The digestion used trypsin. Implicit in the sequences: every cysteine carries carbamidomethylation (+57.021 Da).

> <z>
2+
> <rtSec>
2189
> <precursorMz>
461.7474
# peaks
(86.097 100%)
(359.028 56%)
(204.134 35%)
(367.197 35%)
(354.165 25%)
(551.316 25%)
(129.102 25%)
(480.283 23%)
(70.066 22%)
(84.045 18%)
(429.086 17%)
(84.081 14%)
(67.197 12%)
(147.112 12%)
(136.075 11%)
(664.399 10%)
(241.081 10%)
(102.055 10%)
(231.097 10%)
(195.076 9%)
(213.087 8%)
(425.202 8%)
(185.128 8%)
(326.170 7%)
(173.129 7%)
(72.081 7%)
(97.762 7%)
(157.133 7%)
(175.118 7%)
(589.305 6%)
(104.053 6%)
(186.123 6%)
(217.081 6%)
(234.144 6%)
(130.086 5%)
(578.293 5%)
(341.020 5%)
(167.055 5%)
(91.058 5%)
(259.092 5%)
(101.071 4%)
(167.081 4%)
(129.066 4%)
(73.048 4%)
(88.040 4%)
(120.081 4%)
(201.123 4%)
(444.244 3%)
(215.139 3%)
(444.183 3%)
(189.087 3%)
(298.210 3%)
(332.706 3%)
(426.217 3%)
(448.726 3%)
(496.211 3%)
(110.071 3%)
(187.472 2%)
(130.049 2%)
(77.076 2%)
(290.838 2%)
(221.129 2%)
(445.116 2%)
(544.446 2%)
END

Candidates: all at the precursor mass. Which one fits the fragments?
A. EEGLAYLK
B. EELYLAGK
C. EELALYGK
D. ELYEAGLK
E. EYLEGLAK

Answer C: EELALYGK.

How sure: almost certain
Labelled peaks: 86.097 [imm(L/I)], 204.134 [y2], 367.197 [y3], 354.165 [b3-H2O], 551.316 [y5], 129.102 [y1-H2O], 480.283 [y4], 84.045 [imm(E-H2O)], 84.081 [imm(K-NH3)], 147.112 [y1], 136.075 [imm(Y)], 664.399 [y6], 241.081 [b2-H2O], 102.055 [a1], 231.097 [a2], 425.202 [b4-H2O], 185.128 [int(LA)], 157.133 [int(LA-CO)], 186.123 [y2-H2O], 130.086 [y1-NH3], 259.092 [b2], 298.210 [int(LAL)], 332.706 [y6^2]